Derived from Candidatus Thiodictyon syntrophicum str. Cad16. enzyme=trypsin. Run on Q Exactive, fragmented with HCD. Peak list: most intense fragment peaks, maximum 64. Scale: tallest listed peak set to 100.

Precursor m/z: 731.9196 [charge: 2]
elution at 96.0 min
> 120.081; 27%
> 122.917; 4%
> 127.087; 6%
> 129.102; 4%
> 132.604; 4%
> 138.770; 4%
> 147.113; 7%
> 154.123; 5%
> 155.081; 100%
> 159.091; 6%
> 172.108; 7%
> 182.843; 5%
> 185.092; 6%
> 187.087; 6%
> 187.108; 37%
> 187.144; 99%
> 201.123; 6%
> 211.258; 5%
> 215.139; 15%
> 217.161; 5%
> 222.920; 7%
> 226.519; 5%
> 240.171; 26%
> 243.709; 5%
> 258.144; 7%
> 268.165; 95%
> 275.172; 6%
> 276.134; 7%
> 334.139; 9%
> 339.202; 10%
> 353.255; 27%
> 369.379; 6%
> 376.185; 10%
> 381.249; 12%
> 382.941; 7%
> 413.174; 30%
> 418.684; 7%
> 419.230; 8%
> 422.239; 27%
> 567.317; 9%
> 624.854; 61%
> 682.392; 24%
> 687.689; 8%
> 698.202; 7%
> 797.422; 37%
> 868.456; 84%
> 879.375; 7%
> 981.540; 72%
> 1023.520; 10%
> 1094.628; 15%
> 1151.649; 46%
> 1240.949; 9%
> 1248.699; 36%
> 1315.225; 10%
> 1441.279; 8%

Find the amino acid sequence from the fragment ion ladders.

The precursor, m/z 731.9196 with charge state 2+, has neutral mass 1461.825 Da.

For the y series, read from the C-terminus and start from water plus a proton (19.018):
y1 147.113: +128.095 = K
y2 275.172: +128.059 = Q
y3 422.239: +147.067 = F
y5 682.392: +260.153 = a gap that may be F + L/I (this step gives no order)
y6 797.422: +115.030 = D
y7 868.456: +71.034 = A
y8 981.540: +113.084 = L/I
y9 1094.628: +113.088 = L/I
y10 1151.649: +57.021 = G
y11 1248.699: +97.050 = P
From the last y ion to the whole peptide (MH+): 214.13 = a gap that may be L/I + T (this step gives no order)

So far the sequence reads <214.13>PGLLAD<260.153>FQK, with masses in place of the unread parts. I and L are not distinguished.

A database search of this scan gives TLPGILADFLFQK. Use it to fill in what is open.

Gap 214.13 -> TL (214.132)
Gap 260.153 -> FL (260.152)
Peptide mass: 1461.823 Da (calculated).

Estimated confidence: 0.99
Peaks accounted for: 120.081: F immonium, 127.087: int. PG-CO, 129.102: y_1-H2O, 147.113: y_1, 155.081: int. PG, 187.144: a_2, 215.139: b_2, 258.144: y_2-NH3, 268.165: int. LPG, 275.172: y_2, 276.134: int. FQ, 334.139: int. ADF, 376.185: int. DFL, 381.249: int. LPGI, 422.239: y_3, 567.317: y_10-H2O++, 624.854: y_11++, 682.392: y_5, 797.422: y_6, 868.456: y_7, 981.540: y_8, 1094.628: y_9, 1151.649: y_10, 1248.699: y_11